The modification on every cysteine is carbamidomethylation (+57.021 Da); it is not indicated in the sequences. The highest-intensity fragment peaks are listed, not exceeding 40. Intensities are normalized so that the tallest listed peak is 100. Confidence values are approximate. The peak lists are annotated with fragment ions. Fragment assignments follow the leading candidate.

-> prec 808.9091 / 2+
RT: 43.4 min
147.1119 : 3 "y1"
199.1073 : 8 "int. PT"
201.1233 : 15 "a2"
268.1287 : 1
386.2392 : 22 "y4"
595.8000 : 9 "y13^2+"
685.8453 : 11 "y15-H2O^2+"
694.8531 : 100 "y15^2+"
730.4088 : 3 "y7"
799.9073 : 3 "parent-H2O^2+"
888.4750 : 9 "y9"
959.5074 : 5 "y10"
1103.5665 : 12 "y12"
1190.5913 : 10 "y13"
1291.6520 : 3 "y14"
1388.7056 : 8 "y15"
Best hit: DLPTSGSASASKEPAAK (almost certain)
Modified residues: none
Calculated monoisotopic mass: 1615.8053 Da
Intensity explained: 99%
Bonds covered: 9 of 16
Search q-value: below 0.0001
Source protein: DNA topoisomerase 1 (topA, Q88KZ9)
Taxon: Pseudomonas putida
Neutral mass: 1615.804 Da

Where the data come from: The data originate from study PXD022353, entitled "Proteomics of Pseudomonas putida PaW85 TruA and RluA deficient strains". The sample comes from Pseudomonas putida KT2440. Conditions of this sample: strain: PaW85 (KT2440 isogenic); material: whole cells; genotype: truA deletion; medium: M9 glucose + casamino acids; time: mid-log phase. The proteins had been digested by trypsin. MS/MS acquired on LTQ Orbitrap XL.